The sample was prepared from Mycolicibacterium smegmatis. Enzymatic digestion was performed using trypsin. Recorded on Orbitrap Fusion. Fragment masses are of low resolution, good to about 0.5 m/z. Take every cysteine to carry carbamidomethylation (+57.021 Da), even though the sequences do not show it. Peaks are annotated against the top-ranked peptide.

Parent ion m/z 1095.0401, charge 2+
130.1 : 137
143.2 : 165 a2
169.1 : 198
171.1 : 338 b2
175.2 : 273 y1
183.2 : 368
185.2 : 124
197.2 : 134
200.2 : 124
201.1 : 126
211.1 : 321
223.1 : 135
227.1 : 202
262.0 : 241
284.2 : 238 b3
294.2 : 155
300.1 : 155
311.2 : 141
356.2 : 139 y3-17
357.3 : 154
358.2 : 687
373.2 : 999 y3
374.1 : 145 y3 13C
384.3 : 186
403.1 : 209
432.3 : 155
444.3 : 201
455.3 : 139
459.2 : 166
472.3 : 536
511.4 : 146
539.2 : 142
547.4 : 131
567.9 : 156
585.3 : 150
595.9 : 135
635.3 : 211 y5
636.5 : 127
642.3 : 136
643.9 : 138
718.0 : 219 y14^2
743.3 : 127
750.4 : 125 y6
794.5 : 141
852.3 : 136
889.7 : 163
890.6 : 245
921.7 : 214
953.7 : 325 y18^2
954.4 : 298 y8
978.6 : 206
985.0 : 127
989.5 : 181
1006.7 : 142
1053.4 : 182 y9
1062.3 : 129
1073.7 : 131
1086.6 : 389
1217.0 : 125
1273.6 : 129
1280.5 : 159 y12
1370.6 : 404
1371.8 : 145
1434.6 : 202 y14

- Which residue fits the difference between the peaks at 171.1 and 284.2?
  The difference is 113.1, which corresponds to leucine or isoleucine (L/I), residue mass 113.1.

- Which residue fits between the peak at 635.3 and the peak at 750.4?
  The interval measures 115.1 and matches aspartate (D), residue mass 115.0.

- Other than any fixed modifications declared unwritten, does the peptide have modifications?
  Yes, this peptide carries oxidation on M6 and oxidation on M15.

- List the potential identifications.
  AVLPIM[+15.9949]NPGGGIVGM[+15.9949]DFDPTR (near certain)

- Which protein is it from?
  Enoyl-[acyl-carrier-protein] reductase [NADH] (inhA, P42829), residues 133 to 153.

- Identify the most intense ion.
  The peak at m/z 373.2 comes from y3, that is, the last 3 residues (PTR), charge 1+.

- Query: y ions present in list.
  y1, y3, y5, y6, y8, y9, y12, y14 and y18.